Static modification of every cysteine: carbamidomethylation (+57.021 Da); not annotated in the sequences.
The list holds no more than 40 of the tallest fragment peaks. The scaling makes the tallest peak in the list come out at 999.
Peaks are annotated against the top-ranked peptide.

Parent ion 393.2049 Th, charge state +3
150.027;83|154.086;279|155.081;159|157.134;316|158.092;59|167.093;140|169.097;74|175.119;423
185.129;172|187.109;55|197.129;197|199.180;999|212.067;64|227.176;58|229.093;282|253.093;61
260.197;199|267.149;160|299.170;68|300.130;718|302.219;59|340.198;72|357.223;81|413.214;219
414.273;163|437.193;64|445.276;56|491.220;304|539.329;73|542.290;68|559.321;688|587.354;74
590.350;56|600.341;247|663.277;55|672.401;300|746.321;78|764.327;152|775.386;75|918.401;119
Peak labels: nothing assigned
ID: unknown

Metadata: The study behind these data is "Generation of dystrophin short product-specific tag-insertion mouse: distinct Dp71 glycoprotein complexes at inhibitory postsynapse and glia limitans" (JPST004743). The biological source of the sample is Mus musculus. For digestion, trypsin was used. The peptide ions were fragmented by HCD; the mass spectrometer was Q Exactive.